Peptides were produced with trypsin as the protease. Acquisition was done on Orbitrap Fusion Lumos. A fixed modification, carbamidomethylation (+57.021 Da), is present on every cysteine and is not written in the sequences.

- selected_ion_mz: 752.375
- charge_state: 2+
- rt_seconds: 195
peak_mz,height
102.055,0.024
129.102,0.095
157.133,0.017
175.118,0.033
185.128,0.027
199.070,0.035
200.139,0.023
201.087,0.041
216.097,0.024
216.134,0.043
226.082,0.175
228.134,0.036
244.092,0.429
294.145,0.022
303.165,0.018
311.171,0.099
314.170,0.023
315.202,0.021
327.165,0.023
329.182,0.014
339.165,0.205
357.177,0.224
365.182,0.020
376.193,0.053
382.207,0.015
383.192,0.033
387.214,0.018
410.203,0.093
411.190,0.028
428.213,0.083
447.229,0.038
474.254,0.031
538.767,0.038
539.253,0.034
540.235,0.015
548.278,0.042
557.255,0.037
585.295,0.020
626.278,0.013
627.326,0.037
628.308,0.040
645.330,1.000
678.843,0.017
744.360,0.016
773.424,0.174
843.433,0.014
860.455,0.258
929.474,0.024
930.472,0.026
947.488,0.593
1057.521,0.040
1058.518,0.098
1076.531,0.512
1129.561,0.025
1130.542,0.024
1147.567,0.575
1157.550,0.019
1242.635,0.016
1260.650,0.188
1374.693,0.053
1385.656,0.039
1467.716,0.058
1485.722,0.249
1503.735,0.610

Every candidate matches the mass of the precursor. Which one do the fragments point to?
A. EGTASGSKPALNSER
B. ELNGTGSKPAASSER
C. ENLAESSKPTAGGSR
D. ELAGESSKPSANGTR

Choose C, ENLAESSKPTAGGSR. Matching b and y ions: 2 for A, 4 for B, 19 for C and 5 for D.

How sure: firm, 99%
Peak annotations: 175.118 [y1 +R]; 376.193 [y4 +GGS]; 447.229 [y5 +A]; 548.278 [y6 +T]; 645.330 [y7 +P]; 773.424 [y8 +K]; 387.214 [y8(2+)]; 860.455 [y9 +S]; 947.488 [y10 +S]; 1076.531 [y11 +E]; 538.767 [y11(2+)]; 1147.567 [y12 +A]; 1260.650 [y13 +L]; 1374.693 [y14 +N]; 244.092 [b2 +EN]; 357.177 [b3 +L]; 428.213 [b4 +A]; 557.255 [b5 +E]; 1057.521 [b10]; 628.308 [y7-17]; 843.433 [y9-17]; 929.474 [y10-18]; 1058.518 [y11-18]; 1129.561 [y12-18]; 1130.542 [y12-17]; 1242.635 [y13-18]; 678.843 [y14-18(2+)]; 226.082 [b2-18]; 339.165 [b3-18]; 410.203 [b4-18]; 411.190 [b4-17]; 626.278 [b6-18]; 102.055 [a1]; 216.097 [a2]; 329.182 [a3]; 1503.735 [parent]; 157.133 [int(LA-28)]; 185.128 [int(LA)]; 200.139 [int(NL-28)]; 201.087 [int(AE)]; 216.134 [int(SK)]; 228.134 [int(NL)]; 303.165 [int(SSK)]; 314.170 [int(LAE)]; 327.165 [int(PTAG)]; 930.472 [y10-18+i]